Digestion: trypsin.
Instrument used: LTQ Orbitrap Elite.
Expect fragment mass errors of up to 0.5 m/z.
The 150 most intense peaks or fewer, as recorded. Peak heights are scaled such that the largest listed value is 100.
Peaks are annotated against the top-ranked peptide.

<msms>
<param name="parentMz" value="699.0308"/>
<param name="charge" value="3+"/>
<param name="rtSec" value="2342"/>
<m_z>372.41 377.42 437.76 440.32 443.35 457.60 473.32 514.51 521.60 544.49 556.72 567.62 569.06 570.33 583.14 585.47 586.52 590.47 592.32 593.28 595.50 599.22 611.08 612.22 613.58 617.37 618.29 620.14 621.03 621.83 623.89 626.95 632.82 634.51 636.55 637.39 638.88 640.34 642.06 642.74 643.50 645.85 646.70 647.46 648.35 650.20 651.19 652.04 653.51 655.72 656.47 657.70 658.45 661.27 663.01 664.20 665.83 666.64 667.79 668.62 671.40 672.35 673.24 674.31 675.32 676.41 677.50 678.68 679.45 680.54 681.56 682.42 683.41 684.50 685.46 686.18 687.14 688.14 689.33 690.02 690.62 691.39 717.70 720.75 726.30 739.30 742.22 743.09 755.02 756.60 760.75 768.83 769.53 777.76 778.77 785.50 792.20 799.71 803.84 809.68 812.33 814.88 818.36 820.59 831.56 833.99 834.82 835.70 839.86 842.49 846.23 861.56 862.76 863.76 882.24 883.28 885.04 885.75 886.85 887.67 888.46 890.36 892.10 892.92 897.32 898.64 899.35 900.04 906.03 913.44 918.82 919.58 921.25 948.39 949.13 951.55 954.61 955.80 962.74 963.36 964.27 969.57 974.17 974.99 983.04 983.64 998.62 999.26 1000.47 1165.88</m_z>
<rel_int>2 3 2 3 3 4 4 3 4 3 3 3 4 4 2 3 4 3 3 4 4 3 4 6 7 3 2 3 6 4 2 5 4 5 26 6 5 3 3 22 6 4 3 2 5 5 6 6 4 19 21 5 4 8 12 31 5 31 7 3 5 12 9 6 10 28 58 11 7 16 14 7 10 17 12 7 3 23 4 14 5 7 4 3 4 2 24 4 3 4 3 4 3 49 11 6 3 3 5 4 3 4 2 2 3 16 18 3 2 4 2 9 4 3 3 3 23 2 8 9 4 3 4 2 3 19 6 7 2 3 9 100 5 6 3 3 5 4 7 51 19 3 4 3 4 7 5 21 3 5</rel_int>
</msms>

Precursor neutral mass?
A neutral mass of 2094.071 Da follows from (m/z − 1.00728) × 3.

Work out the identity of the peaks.
y3 +HQR (440.32) | y7 (913.44) | y12 2+ (742.22) | y13 2+ +A (777.76) | y14 2+ +L (833.99) | y15 2+ +E (898.64) | y16 2+ +E (963.36) | b12 2+ (655.72) | y11-H2O 2+ (676.41)

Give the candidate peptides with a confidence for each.
1) VAEELALEQAKKESEHQR | secure